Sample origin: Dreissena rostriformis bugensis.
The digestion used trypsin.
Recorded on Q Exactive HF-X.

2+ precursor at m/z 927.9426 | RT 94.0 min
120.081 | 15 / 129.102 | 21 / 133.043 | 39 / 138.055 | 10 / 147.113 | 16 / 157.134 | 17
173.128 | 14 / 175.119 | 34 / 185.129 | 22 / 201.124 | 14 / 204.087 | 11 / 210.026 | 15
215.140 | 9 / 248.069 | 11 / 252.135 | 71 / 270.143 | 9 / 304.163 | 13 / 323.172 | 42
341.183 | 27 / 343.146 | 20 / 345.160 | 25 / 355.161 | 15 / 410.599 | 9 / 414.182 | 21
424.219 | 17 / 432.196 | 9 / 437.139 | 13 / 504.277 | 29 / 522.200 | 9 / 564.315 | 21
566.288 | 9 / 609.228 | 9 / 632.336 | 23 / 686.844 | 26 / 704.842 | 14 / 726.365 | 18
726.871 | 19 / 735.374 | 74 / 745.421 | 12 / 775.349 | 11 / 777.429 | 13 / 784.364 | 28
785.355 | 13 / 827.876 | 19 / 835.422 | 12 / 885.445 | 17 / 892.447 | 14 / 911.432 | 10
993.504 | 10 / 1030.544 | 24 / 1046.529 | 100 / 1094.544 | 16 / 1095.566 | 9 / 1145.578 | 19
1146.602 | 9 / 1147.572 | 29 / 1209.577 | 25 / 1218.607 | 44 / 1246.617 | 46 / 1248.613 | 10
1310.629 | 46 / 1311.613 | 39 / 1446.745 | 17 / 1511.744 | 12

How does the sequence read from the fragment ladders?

For precursor m/z 927.9426 and charge 2+: neutral mass 1853.871 Da.

The y series is read from the C-terminus and starts from water plus a proton (19.018):
y1 175.119: +156.101 = R
y2 304.163: +129.044 = E
y4 504.277: +200.114 = a gap that fits L/I + S, or T + V (order open)
y5 632.336: +128.059 = Q
y6 745.421: +113.085 = L/I
y7 892.447: +147.026 = M(+15.99)
y8 993.504: +101.057 = T
y9 1094.544: +101.040 = T
y10 1209.577: +115.033 = D
y11 1310.629: +101.052 = T
End of the y ladder to MH+: 544.25 = an open gap

Take a proton (1.007) as the start and read the b series from the N-terminus:
b2 185.129: +184.122 = a gap that fits A + L/I (order open)
b3 345.160: +160.031 = C(+57.02)
b4 432.196: +87.036 = S

Joining the ladders at b 432.196 and y 1310.629: 113.06 = L/I

What the steps support is [gap 184.122]C(+57.02)SLTDTTM(+15.99)LQ[gap 200.114]ER; they leave the rest open. Read L as L or I.

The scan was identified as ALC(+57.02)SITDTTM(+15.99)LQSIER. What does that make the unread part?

184.122 = AL (calculated 184.121)
200.114 = SI (calculated 200.116)
The whole peptide comes to 1853.886 Da, against 1853.871 measured.

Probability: 90%
Peak annotations: 175.119 is y1; 304.163 is y2; 504.277 is y4; 632.336 is y5; 745.421 is y6; 892.447 is y7; 993.504 is y8; 1094.544 is y9; 1209.577 is y10; 1310.629 is y11; 185.129 is b2; 345.160 is b3; 432.196 is b4; 1145.578 is y10-CH4SO; 1446.745 is y13-CH4SO; 414.182 is b4-H2O; 157.134 is a2; 133.043 is Imm-C(cam)